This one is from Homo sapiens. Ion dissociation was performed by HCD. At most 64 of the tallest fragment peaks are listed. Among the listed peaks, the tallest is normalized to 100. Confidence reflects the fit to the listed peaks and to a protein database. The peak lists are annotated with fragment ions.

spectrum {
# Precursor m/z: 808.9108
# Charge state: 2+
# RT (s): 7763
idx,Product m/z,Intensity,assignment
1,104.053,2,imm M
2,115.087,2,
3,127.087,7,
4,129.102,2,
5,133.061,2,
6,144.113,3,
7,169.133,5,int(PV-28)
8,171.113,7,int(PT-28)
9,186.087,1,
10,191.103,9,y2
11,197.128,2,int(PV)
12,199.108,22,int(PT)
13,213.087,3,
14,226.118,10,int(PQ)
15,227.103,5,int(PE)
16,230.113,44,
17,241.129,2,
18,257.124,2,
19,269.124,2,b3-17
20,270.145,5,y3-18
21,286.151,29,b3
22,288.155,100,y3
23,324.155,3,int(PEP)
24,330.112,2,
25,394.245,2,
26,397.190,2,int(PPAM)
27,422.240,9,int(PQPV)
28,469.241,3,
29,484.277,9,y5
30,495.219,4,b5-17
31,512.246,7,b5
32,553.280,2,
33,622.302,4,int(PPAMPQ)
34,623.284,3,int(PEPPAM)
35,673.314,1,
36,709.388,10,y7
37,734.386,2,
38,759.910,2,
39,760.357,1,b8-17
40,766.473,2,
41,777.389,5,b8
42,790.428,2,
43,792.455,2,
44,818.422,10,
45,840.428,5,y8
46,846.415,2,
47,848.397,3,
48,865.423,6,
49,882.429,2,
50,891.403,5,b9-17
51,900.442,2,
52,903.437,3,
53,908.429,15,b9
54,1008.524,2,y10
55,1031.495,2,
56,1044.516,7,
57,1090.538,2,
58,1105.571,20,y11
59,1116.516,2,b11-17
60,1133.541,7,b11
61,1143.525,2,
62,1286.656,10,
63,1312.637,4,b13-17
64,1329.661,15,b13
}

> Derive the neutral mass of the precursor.
First m/z − 1.00728, then × 2: 1615.807 Da.

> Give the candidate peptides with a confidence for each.
(carb)-GGKPEPPAMPQPVPTA - almost certain

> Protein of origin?
Small ribosomal subunit protein uS3 (RPS3, P23396), residues 228 to 243.

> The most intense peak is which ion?
Identity of m/z 288.155: y3 - the last 3 residues (PTA), charge 1+.

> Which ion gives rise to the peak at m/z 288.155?
The ion y3 accounts for m/z 288.155: the last 3 residues (PTA), charge 1+.